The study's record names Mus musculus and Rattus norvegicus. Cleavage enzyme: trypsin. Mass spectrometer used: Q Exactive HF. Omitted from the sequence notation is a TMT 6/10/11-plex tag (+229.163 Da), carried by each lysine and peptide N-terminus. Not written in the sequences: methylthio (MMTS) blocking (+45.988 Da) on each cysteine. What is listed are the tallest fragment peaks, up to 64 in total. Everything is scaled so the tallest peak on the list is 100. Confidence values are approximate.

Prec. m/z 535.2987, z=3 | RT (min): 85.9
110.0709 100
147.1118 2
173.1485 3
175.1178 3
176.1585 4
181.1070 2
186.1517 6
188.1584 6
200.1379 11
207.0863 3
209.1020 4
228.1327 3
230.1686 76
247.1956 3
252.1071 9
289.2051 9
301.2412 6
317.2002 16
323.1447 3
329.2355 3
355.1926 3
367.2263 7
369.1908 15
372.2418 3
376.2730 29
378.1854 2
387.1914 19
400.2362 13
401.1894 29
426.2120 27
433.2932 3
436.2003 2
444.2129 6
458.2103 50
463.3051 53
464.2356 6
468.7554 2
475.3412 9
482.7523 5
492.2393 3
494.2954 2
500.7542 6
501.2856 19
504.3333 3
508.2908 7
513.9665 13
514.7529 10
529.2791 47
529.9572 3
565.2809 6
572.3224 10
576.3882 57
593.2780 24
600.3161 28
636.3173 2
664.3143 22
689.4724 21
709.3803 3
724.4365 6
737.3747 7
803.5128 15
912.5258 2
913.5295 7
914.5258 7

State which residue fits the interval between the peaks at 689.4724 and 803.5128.
The gap comes to 114.0404. The residue that fits is asparagine (N), residue mass 114.0429.

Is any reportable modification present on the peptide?
Yes, it carries oxidation on M2.

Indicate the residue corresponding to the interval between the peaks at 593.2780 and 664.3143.
Here the gap is 71.0363, a match for alanine (A) with its residue mass of 71.0371.

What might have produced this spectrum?
* SM[Oxidation]EAHNILSK 99%

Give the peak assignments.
{"imm. H": 110.07, "internal AH-CO": 181.11, "internal NI-CO": 200.14, "internal AH": 209.10, "internal NI": 228.13, "intact tag": 230.17, "internal HN": 252.11, "a1": 289.21, "b1": 317.20, "internal AHN": 323.14, "y1": 376.27, "b2-CH4SO": 400.24, "b5^2": 401.19, "b6^2": 458.21, "y2": 463.31, "b2": 464.24, "p-CH4SO^3": 513.97, "b7^2": 514.75, "b3-CH4SO": 529.28, "a3": 565.28, "y3": 576.39, "b3": 593.28, "b4-CH4SO": 600.32, "a4": 636.32, "b4": 664.31, "y4": 689.47, "b5-CH4SO": 737.37, "y5": 803.51}

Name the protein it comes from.
RNA polymerase II subunit A C-terminal domain phosphatase SSU72 (Ssu72, Q9CY97, Mus musculus), residues 19 to 28; the same sequence is also encoded elsewhere (other genes: 1).

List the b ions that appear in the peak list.
b1, b2, b3, b4, b5, b6 and b7.